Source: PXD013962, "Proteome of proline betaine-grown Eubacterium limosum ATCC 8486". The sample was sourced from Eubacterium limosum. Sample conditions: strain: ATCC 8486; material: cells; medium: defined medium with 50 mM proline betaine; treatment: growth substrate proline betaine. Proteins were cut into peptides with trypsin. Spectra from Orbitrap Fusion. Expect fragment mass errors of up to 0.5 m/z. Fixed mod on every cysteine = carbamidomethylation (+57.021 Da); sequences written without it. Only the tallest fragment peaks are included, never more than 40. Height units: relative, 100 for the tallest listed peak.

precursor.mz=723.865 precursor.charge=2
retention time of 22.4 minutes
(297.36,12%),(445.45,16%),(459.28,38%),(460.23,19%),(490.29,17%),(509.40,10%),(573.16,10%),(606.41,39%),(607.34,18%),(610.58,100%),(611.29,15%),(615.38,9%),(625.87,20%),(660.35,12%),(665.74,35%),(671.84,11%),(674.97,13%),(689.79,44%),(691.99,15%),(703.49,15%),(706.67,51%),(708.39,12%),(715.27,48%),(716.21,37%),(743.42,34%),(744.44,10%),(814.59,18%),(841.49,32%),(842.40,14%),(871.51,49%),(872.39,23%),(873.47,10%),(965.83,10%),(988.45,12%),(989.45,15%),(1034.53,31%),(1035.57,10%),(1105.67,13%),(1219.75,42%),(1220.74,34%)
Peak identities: y4 (459.28), y5 (606.41), y5 isotope (607.34), y12++ (610.58), b7-H2O (615.38), p-H2O++ (715.27), y6 (743.42), y6 isotope (744.44), y7 (814.59), b9 (841.49), b9 isotope (842.40), y8 (871.51), y8 isotope (872.39), b10 (988.45), y9 (1034.53), y9 isotope (1035.57), y10 (1105.67), y12 (1219.75), y12 isotope (1220.74)
Proposed peptide: VQGGAYGAHFGINR
Chance of being right: 99%
PTMs: none
Calculated monoisotopic mass: 1445.7164 Da
Cleavages seen: 8 of 13
Order not fixed by the main ion series: V1-Q2, G11-R14